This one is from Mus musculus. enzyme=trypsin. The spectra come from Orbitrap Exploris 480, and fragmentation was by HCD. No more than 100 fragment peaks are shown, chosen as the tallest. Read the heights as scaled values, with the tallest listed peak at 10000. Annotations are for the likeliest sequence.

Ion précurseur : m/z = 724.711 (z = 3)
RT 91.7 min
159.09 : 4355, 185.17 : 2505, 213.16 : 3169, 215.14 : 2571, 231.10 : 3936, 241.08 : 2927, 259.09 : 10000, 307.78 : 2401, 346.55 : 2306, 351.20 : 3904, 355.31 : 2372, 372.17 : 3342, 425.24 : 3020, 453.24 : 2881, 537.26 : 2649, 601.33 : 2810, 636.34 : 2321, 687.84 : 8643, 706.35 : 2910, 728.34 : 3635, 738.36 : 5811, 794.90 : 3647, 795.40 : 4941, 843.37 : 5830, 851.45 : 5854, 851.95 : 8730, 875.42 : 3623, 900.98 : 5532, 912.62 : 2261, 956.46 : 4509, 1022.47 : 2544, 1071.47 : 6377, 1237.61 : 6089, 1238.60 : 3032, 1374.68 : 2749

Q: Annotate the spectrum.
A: int(IV-28) = 185.17; int(IV) = 213.16; int(LT) = 215.14; a2 = 231.10; b2-18 = 241.08; b2 = 259.09; y3 = 351.20; b3 = 372.17; b4-18 = 453.24; y6 = 636.34; y13^2 = 687.84; y14^2 = 738.36; y15^2 = 794.90; y15^2 isotope = 795.40; y16^2 = 851.45; y16^2 isotope = 851.95; y17^2 = 900.98; y12 = 1237.61

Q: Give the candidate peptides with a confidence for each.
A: {"EEIVLLTHGDSVDKVADGFK": "near certain"}

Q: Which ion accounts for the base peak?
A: Peak at m/z 259.09, assigned b2: the first 2 residues (EE), charge 1+.

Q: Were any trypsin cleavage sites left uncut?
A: After K14; 1 in total.